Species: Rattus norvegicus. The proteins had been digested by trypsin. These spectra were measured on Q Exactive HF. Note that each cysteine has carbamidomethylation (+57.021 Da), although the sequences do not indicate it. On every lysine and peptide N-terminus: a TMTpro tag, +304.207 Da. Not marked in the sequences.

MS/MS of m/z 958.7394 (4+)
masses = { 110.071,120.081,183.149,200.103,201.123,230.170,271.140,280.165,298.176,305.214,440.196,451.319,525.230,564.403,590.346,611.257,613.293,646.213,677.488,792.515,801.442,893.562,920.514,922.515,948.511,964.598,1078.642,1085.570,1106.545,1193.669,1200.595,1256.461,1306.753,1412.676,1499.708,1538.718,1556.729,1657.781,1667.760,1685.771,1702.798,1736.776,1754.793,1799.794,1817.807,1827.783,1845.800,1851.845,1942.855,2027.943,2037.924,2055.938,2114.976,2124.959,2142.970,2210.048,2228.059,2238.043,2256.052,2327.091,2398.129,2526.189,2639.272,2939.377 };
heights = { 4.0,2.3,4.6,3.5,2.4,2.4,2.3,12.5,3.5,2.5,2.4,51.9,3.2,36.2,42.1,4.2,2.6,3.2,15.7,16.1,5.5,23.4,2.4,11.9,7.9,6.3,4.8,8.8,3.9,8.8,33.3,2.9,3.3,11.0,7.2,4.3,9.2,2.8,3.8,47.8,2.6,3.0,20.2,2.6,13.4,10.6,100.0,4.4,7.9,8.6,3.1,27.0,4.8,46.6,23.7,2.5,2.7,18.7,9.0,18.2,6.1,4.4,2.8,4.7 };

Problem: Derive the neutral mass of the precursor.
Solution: 3830.928 Da [(m/z − 1.00728) × 4].

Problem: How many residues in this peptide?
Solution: Peptide length = 30 residues.

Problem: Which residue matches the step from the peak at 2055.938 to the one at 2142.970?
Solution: With a residue mass of 87.032, serine (S) matches the gap of 87.032.

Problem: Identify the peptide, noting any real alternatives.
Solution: GLDPNFHDPDSGECPLSLAAQLDNATDLLK (confidence 0.99)

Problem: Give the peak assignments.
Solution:
b(14): 1845.80
y(1): 451.32
b(13): 1685.77
b(17)-H2O: 2124.96
b(3): 590.35
y(2): 564.40
b(8): 1200.60
b(16): 2055.94
b(17): 2142.97
y(5): 893.56
b(18)-H2O: 2238.04
b(19): 2327.09
y(4): 792.52
y(3): 677.49
a(14): 1817.81
internal PLS-H2O: 280.17
b(10): 1412.68
b(14)-H2O: 1827.78
b(12): 1556.73
b(18): 2256.05
y(8): 1193.67
b(7): 1085.57
a(16): 2027.94
b(15): 1942.86
b(6): 948.51
b(11): 1499.71
y(6): 964.60
b(20): 2398.13
b(5): 801.44
a(17): 2114.98
y(7): 1078.64
b(25): 2939.38
b(21): 2526.19
b(12)-H2O: 1538.72
internal PNFHD: 611.26
immonium H: 110.07
b(13)-H2O: 1667.76
internal AQ: 200.10
internal PLS: 298.18
y(9): 1306.75
internal PDSGEC: 646.21
b(16)-H2O: 2037.92
b(22): 2639.27
a(13): 1657.78
a(18): 2228.06
cleaved tag: 305.21
internal LS: 201.12
a(6): 920.51
internal AAQ: 271.14
immonium F: 120.08

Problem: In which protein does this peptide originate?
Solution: SH3 and multiple ankyrin repeat domains protein 3 (Shank3, Q9JLU4), residues 138 to 167; it is shared, with other genes numbering 1.

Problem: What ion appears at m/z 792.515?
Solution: The ion at m/z 792.515 is y(4), corresponding to the last 4 residues (DLLK), charge 1+.

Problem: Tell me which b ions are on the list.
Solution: b3, b5, b6, b7, b8, b10, b11, b12, b13, b14, b15, b16, b17, b18, b19, b20, b21, b22 and b25.